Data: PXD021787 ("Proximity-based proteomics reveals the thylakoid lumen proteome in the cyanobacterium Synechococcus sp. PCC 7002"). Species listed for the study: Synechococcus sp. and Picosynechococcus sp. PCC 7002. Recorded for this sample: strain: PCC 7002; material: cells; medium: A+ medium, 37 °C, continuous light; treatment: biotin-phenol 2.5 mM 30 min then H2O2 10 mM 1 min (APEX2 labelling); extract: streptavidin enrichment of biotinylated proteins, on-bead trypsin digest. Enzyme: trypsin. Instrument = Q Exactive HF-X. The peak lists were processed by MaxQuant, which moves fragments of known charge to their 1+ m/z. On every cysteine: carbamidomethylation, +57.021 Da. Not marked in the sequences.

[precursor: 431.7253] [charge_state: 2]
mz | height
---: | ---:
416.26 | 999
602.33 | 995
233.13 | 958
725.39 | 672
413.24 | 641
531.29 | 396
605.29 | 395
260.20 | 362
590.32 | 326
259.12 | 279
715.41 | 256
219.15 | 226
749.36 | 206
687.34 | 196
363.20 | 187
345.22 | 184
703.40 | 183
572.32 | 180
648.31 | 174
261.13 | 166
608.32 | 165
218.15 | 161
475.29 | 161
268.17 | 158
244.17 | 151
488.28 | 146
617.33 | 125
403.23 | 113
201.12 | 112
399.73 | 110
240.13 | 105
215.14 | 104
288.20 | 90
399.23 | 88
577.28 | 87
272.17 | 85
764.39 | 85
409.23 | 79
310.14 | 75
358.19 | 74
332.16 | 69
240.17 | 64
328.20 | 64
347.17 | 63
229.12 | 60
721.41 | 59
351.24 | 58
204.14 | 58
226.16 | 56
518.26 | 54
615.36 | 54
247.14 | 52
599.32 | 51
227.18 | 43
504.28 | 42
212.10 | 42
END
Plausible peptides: {"M[Oxidation]LADAGLR": 0.99}
Molecular formula: C35H63N11O12S
Monoisotopic mass: 861.4378 Da
Mass error: -2.1 ppm
Explained intensity: 41%
Bond coverage: 6 of 7
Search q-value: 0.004
Source protein: Glycoside hydrolase family 57 protein (L3556_15500, A0ABT6F3C7)
Protein positions: 199-206
Residues the ladder does not order: L7-R8
Explained peaks: 288.20 = y2 | 345.22 = y3 | 416.26 = y4 | 531.29 = y5 | 602.33 = y6 | 715.41 = y7 | 261.13 = b2 | 332.16 = b3 | 328.20 = y3-NH3 | 399.23 = y4-NH3 | 268.17 = b3-CH4SO | 233.13 = a2 | 399.73 = precursor-CH4SO²⁺